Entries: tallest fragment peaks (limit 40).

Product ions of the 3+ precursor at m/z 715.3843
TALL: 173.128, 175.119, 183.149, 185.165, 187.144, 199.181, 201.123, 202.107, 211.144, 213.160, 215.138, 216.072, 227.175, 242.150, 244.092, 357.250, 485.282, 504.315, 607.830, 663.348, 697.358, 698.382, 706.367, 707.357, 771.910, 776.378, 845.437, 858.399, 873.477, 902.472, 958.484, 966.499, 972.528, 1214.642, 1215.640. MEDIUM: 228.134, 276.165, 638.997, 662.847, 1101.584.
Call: VLQNFTVQPC(cam)KETEIPLK, high
Modifications: carbamidomethylation on C10
Calculated monoisotopic mass: 2143.1347 Da
Precursor mass error: -1.7 ppm
Bonds covered: 6 of 17
Source protein: Cytochrome P450 3A13 (Cyp3a13, Q64464)
Protein positions: 459-476
Neutral mass: 2143.131 Da
Order not shown by the fragments: V1-L2, T6-Q8, P9-I15, P16-K18
Explained peaks:
  185.165 a2
  213.160 b2
  357.250 y3
  607.830 y10++
  662.847 y11-H2O++
  663.348 y11-NH3++
  771.910 y13++
  845.437 y14++
  902.472 y15++
  966.499 y16++
  1214.642 y10
  1215.640 y10 iso1

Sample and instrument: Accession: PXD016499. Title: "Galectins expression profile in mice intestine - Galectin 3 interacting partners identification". Species sampled: Mus musculus. Sample conditions: strain: C57BL/6; material: jejunum enterocytes. Protein cleavage by trypsin. MS2 fragmentation method: HCD.